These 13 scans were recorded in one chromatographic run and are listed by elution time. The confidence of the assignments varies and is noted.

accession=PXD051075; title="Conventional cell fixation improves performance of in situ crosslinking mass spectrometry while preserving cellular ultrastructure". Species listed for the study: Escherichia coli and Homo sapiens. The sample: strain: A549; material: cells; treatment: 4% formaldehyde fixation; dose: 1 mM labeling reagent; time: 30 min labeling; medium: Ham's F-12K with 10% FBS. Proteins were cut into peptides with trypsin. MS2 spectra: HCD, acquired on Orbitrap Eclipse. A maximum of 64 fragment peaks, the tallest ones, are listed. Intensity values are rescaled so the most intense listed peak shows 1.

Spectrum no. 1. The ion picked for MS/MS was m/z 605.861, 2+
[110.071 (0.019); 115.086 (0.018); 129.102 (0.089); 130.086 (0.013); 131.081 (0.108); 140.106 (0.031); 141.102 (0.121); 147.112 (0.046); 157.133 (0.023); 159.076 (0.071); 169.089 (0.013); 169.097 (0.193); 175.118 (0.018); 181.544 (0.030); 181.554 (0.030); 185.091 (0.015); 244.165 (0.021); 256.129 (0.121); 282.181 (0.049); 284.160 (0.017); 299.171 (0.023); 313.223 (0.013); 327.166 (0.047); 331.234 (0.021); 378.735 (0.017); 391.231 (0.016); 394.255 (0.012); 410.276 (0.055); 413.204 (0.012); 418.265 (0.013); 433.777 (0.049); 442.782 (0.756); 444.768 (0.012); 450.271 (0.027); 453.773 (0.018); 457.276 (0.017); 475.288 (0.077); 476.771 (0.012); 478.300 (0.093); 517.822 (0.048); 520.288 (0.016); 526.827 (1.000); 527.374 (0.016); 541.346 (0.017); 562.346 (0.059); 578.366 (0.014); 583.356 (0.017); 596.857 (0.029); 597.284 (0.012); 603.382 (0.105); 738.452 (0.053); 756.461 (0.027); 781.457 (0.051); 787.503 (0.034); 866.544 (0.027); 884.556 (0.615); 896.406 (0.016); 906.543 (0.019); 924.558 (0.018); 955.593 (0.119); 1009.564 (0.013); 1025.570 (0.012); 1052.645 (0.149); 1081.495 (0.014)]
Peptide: none found

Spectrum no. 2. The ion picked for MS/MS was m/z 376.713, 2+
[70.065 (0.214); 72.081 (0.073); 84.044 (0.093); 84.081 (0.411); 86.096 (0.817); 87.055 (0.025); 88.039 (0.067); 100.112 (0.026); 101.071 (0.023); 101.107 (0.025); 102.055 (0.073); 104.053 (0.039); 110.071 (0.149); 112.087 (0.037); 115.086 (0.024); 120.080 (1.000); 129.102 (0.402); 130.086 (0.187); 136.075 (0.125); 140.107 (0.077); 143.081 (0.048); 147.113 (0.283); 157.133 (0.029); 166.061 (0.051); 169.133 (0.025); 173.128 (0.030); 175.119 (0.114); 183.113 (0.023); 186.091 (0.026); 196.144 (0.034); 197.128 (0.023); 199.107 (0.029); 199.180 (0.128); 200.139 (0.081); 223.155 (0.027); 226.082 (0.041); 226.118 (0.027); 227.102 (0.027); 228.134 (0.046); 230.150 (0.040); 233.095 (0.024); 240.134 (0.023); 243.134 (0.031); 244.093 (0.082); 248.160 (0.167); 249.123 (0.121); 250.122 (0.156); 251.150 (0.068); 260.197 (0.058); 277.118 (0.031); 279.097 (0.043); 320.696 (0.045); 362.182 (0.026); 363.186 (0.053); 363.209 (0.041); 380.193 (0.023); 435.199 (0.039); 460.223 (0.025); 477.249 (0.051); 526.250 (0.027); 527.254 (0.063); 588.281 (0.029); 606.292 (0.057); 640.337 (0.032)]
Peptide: no confident match

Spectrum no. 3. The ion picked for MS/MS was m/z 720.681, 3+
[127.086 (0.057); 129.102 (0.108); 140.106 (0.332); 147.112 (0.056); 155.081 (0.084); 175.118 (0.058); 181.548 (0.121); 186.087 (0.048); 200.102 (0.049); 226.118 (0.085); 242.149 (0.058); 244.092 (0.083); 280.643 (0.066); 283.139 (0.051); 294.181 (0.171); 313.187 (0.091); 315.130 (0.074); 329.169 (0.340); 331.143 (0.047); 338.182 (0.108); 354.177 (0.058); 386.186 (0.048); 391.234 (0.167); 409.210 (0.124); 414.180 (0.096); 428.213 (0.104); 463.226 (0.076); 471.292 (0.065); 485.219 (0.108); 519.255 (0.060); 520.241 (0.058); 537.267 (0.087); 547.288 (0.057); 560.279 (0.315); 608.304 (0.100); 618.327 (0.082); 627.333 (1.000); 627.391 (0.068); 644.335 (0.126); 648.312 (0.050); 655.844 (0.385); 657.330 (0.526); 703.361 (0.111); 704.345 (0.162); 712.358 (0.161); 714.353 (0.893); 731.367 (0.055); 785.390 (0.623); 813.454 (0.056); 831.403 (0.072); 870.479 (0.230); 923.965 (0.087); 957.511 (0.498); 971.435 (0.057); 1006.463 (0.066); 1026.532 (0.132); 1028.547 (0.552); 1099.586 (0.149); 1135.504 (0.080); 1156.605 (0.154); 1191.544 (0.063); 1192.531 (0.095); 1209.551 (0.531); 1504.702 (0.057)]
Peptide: none found
Seems to contain ions of: MGPGAASGGERPNLK/2 at m/z 721.36, with 147.112 -> y1 | 414.180 -> b5 | 471.292 -> y4 | 485.219 -> b6 | 627.391 -> y5 | 813.454 -> y7 | 870.479 -> y8 | 957.511 -> y9 | 971.435 -> b11 | 1028.547 -> y10 | 1099.586 -> y11 | 1156.605 -> y12

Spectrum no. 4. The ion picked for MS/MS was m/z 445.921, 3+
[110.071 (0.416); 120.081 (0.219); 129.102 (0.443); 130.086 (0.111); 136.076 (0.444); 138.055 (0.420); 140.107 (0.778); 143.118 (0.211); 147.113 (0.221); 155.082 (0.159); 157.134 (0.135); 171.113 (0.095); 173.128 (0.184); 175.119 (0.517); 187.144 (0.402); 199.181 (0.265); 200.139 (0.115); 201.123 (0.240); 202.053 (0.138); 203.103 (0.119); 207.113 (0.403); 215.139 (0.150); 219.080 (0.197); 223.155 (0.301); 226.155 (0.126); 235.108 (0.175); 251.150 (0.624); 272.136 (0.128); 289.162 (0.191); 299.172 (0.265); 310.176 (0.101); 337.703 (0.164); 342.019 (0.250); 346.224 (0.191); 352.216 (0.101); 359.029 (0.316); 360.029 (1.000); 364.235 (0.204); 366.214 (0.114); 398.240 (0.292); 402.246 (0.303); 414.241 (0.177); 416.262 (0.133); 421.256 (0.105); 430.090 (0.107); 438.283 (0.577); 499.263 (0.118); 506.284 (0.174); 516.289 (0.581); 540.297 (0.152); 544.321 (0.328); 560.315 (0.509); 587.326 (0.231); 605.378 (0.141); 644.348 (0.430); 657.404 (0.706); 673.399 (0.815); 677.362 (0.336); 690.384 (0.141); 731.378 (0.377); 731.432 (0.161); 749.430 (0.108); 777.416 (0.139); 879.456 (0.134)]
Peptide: no peptide assigned

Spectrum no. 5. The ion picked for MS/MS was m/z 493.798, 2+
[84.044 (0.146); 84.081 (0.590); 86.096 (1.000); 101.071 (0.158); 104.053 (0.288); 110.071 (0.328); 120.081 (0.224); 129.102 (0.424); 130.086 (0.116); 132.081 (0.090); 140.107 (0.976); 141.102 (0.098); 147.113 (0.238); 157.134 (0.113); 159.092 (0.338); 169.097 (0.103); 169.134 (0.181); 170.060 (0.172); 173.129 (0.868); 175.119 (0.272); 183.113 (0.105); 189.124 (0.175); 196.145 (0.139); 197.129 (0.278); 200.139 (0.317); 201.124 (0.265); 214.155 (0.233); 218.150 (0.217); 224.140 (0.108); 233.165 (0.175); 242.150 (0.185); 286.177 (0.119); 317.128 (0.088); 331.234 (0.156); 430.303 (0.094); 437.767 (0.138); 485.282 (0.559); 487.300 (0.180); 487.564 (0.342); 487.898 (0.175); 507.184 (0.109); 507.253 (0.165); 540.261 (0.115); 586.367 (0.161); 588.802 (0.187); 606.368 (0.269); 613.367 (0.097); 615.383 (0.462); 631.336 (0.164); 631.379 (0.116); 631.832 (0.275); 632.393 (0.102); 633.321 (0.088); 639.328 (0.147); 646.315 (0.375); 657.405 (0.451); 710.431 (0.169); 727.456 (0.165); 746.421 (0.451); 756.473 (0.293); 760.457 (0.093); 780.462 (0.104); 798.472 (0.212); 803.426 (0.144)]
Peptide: KGWGLRAAK
Estimated probability: 50%
Other possibilities: none of these - 50%
Peaks accounted for: 147.113 -> y1 | 218.150 -> y2 | 615.383 -> y6 | 129.102 -> y1-18 | 130.086 -> y1-17 | 200.139 -> y2-18 | 201.124 -> y2-17 | 169.097 -> b2-17 | 485.282 -> p-17(2+) | 84.081 -> immonium K-17 | 86.096 -> immonium L/I | 159.092 -> immonium W
Likely also present: SLQEEHVAVAQLR/3 at m/z 493.94, with 175.119 -> y1 | 487.300 -> y4 | 586.367 -> y5 | 657.405 -> y6 | 756.473 -> y7

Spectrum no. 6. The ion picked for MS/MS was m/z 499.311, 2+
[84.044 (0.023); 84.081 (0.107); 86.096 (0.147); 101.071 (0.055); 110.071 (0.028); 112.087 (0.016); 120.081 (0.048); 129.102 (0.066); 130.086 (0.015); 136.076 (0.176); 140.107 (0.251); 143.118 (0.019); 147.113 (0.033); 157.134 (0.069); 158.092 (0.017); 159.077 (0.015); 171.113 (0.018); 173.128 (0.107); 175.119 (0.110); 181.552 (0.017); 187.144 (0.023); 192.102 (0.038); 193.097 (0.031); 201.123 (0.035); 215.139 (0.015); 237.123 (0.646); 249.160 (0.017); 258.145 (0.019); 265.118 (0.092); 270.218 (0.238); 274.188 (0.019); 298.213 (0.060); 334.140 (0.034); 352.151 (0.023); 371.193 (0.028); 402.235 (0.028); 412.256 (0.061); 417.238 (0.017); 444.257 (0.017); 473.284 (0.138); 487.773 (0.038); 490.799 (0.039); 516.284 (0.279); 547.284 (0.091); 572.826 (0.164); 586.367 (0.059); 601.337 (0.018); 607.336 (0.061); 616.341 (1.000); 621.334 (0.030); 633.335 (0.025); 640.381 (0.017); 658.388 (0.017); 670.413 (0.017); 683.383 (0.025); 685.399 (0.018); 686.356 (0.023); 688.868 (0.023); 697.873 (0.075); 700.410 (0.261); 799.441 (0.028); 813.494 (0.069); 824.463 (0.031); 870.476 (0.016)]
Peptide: VLAQLQAVR
Estimated probability: 50%
Other possibilities: none of these - 50%
Peaks accounted for: 175.119 -> y1 | 274.188 -> y2 | 473.284 -> y4 | 586.367 -> y5 | 412.256 -> b4 | 158.092 -> y1-17 | 490.799 -> p-17(2+) | 84.044 -> immonium Q-17 | 86.096 -> immonium L/I | 101.071 -> immonium Q | 112.087 -> immonium R-17

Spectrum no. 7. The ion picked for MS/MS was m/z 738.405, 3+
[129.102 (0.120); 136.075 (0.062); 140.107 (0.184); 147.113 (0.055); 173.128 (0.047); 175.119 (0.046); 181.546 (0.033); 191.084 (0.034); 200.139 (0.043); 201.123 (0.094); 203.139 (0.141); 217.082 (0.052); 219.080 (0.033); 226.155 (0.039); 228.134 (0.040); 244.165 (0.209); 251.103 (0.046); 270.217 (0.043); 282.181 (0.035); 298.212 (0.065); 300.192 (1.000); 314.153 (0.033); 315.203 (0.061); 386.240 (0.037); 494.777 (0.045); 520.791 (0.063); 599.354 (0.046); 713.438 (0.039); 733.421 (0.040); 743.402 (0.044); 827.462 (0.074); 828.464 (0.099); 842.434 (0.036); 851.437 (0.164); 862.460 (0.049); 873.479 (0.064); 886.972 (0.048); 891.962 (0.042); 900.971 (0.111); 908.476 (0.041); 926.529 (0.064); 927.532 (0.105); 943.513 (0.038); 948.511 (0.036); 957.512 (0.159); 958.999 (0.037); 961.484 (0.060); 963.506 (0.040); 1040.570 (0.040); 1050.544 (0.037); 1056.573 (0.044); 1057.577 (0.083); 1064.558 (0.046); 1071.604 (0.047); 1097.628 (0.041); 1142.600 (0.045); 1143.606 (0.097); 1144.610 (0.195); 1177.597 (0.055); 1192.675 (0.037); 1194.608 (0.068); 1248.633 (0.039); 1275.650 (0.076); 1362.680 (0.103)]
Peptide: no peptide assigned
Seems to contain ions of: ISMSEVDLNVAAPK/2 at m/z 737.38, with 147.113 -> y1 | 201.123 -> b2 | 244.165 -> y2 | 315.203 -> y3 | 386.240 -> y4 | 599.354 -> y6 | 827.462 -> y8 | 926.529 -> y9 | 1142.600 -> y11

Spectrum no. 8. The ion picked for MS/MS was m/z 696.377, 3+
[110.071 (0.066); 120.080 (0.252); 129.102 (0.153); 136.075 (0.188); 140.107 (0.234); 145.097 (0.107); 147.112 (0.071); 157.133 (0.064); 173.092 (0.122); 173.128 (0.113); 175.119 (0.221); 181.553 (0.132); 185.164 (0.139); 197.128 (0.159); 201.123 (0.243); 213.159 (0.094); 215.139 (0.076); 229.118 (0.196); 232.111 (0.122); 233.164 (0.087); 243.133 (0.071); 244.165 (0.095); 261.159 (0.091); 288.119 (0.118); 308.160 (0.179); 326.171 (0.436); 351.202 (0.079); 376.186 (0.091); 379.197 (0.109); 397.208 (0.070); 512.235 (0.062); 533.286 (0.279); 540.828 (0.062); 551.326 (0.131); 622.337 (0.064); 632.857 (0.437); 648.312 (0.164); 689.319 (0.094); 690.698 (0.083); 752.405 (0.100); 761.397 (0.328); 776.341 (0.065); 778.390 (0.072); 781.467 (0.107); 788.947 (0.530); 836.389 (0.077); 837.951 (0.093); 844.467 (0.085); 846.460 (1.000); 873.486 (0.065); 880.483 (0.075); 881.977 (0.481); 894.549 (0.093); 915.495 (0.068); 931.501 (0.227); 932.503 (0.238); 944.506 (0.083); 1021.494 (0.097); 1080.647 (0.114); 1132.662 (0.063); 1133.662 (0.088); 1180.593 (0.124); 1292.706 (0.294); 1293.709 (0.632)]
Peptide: unidentified

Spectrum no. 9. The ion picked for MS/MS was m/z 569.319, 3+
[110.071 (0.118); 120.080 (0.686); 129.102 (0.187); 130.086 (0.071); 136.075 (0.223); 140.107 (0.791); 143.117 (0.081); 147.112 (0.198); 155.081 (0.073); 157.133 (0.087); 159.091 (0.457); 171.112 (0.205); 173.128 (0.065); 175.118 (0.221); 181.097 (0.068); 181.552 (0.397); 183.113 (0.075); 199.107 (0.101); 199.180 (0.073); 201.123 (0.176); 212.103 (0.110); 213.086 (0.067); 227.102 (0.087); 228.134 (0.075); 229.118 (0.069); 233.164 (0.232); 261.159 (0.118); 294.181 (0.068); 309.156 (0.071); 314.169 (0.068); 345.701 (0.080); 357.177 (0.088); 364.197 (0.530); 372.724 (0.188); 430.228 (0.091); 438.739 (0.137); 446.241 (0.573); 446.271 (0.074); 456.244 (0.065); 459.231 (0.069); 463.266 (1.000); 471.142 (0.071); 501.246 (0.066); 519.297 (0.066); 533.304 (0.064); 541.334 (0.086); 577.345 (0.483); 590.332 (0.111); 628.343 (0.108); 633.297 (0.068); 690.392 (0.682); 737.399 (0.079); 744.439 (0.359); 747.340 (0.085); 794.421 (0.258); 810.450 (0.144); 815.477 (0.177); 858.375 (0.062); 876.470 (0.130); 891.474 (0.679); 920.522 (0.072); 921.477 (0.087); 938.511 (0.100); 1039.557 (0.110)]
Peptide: LQKRMSFALENQLK
Estimated probability: 60%
Other possibilities: none of these - 40%
Peaks accounted for: 147.112 -> y1 | 744.439 -> y6 | 815.477 -> y7 | 891.474 -> b7 | 446.241 -> b7(2+) | 129.102 -> y1-18 | 130.086 -> y1-17 | 364.197 -> b6-17(2+) | 314.169 -> internal-ALE | 357.177 -> internal-LEN | 120.080 -> immonium F

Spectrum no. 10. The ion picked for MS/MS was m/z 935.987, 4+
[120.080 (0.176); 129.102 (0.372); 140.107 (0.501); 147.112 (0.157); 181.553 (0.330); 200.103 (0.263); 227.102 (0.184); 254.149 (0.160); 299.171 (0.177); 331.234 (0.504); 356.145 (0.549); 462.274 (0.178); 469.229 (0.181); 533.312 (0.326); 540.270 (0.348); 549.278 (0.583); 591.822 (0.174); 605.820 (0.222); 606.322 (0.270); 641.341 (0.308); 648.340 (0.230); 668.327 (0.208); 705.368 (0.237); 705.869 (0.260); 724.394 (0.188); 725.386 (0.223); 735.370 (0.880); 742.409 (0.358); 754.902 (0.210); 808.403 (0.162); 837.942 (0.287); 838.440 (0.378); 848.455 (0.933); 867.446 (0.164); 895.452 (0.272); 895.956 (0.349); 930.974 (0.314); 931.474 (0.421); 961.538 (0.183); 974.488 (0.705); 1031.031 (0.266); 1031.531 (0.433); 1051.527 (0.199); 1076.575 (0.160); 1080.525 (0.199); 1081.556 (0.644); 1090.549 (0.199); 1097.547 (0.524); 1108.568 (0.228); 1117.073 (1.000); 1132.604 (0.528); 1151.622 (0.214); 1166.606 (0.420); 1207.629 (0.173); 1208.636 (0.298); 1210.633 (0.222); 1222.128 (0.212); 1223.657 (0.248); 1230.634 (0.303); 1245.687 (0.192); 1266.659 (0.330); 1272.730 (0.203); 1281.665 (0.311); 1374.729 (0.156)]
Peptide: NQLLQEELEALQLQLRALEQETRDGGQEYVVK
Estimated probability: 60%
Other possibilities: none of these - 40%
Peaks accounted for: 147.112 -> y1 | 1166.606 -> y20(2+) | 1230.634 -> y21(2+) | 1097.547 -> b9 | 1281.665 -> b11 | 1245.687 -> b21(2+) | 129.102 -> y1-18 | 1222.128 -> y21-17(2+) | 1080.525 -> b9-17 | 931.474 -> p-18(4+)

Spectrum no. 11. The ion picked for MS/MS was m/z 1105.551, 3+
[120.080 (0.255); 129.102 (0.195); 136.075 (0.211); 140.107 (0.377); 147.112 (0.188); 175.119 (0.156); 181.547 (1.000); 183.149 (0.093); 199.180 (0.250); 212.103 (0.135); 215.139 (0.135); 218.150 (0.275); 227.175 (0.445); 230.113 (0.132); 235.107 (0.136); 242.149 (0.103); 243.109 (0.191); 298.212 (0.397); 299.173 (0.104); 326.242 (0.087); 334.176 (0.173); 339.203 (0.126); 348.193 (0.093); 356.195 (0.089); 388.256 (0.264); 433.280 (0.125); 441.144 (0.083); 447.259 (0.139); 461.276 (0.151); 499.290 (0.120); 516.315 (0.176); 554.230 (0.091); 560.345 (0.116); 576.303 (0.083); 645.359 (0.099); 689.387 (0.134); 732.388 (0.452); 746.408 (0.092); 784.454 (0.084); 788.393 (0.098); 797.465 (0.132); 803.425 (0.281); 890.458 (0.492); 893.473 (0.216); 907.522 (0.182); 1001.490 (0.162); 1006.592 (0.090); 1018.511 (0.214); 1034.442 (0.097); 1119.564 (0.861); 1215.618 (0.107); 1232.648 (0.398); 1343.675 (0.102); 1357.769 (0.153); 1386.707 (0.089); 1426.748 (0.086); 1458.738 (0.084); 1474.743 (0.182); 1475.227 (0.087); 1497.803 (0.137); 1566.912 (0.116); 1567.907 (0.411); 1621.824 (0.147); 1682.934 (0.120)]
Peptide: no peptide assigned

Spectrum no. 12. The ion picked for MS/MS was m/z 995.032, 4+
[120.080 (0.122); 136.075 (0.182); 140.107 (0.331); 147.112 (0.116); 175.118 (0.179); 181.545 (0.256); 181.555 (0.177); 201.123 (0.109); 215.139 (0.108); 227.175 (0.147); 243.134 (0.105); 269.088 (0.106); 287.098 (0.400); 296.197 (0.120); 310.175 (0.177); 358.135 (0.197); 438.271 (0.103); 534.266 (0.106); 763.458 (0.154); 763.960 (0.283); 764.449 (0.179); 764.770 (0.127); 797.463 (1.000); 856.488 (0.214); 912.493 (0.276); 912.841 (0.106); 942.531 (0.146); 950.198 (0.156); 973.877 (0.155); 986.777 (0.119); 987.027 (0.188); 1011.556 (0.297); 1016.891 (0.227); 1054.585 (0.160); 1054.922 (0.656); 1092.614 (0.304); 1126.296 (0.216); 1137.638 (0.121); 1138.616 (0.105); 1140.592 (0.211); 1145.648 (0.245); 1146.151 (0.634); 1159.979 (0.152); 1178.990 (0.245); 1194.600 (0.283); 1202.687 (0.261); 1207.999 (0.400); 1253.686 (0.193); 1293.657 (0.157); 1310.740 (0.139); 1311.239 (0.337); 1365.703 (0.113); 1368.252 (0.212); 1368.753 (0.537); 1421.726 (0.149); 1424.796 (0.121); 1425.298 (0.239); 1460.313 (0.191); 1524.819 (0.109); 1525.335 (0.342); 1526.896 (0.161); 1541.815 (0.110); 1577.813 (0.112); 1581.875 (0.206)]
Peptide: no reliable match

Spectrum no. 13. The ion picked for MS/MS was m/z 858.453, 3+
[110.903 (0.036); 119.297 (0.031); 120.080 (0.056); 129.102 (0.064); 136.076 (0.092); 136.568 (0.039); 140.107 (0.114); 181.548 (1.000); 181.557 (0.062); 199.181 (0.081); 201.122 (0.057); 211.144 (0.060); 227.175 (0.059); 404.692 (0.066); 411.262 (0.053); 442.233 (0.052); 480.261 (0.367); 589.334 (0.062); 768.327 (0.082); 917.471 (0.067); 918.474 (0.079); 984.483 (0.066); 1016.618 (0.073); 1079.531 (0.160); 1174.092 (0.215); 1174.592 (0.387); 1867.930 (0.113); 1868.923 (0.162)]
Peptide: none found